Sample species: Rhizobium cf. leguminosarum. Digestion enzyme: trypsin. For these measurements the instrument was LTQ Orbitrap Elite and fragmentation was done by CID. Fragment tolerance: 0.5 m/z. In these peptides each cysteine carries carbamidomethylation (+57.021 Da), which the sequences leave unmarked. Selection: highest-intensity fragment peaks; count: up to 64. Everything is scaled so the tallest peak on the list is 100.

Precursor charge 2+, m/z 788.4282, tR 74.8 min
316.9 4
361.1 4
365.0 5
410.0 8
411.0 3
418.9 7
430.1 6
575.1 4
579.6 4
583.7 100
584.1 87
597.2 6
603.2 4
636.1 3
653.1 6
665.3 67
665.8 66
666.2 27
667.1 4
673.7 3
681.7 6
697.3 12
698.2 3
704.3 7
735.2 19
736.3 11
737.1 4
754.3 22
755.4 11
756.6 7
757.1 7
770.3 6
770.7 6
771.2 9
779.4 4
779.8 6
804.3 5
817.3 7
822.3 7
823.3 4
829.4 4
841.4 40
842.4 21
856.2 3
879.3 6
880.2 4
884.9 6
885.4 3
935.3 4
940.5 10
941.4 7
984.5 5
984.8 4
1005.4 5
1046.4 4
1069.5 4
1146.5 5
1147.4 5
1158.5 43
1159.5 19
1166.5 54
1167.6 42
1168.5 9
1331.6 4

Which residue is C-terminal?
That is arginine (R).

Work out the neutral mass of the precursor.
1574.842 Da, i.e. (m/z − 1.00728) × 2.

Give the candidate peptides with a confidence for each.
VFYPEVSGPAVLAAR, high, 99%

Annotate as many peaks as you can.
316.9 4 ?
361.1 4 ?
365.0 5 ?
410.0 8 b3
411.0 3 ?
418.9 7 ?
430.1 6 y4
575.1 4 ?
579.6 4 ?
583.7 100 y12(2+)
584.1 87 ?
597.2 6 ?
603.2 4 ?
636.1 3 b5
653.1 6 ?
665.3 67 y13(2+)
665.8 66 ?
666.2 27 ?
667.1 4 ?
673.7 3 ?
681.7 6 ?
697.3 12 y7
698.2 3 y7+i
704.3 7 ?
735.2 19 b6
736.3 11 b6+i
737.1 4 ?
754.3 22 y8
755.4 11 y8+i
756.6 7 ?
757.1 7 ?
770.3 6 ?
770.7 6 ?
771.2 9 ?
779.4 4 parent-18(2+)
779.8 6 ?
804.3 5 b7-18
817.3 7 ?
822.3 7 b7
823.3 4 ?
829.4 4 ?
841.4 40 y9
842.4 21 y9+i
856.2 3 ?
879.3 6 b8
880.2 4 b8+i
884.9 6 ?
885.4 3 ?
935.3 4 ?
940.5 10 y10
941.4 7 y10+i
984.5 5 ?
984.8 4 ?
1005.4 5 ?
1046.4 4 ?
1069.5 4 y11
1146.5 5 b11
1147.4 5 ?
1158.5 43 ?
1159.5 19 ?
1166.5 54 y12
1167.6 42 y12+i
1168.5 9 ?
1331.6 4 ?

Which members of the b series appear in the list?
b3, b5, b6, b7, b8 and b11.

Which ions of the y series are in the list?
y4, y7, y8, y9, y10, y11, y12 and y13.

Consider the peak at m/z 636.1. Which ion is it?
The peak at m/z 636.1 belongs to b5, i.e. the first 5 residues (VFYPE), charge 1+.

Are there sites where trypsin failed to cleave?
None.